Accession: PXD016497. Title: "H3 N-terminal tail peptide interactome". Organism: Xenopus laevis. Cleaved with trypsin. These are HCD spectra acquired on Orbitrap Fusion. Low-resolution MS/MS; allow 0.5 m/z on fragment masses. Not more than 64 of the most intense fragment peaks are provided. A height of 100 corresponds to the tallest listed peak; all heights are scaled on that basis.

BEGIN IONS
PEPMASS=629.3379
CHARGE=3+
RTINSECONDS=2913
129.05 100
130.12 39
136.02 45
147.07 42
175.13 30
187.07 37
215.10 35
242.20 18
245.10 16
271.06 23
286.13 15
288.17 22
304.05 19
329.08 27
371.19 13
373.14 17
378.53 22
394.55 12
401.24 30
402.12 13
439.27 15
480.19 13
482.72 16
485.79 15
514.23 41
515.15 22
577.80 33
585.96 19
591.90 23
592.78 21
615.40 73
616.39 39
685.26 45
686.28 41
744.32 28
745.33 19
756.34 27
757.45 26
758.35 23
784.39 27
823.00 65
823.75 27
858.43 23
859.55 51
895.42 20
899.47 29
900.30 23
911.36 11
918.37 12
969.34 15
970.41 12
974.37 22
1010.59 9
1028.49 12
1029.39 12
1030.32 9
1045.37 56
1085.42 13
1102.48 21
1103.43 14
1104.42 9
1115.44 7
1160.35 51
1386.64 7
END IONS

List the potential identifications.
TLREQGVDENETLLLR
Conf.: 99%

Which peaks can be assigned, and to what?
175.13	y1
288.17	y2
401.24	y3
514.23	y4
615.40	y5
744.32	y6
858.43	y7
1102.48	y9
1386.64	y12
215.10	b2
371.19	b3
685.26	b6
784.39	b7
899.47	b8
1028.49	b9
271.06	y2-NH3
187.07	a2
616.39	y5 iso1
1103.43	y9 iso1

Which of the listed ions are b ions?
b2, b3, b6, b7, b8 and b9.

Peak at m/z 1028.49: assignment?
The ion b9 accounts for m/z 1028.49: the first 9 residues (TLREQGVDE), charge 1+.

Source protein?
Talin-1 (XELAEV_18004235mg, A0A974GZT7), residues 251 to 266 (other genes whose proteins hold it: 3).

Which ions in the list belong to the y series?
y1, y2, y3, y4, y5, y6, y7, y9 and y12.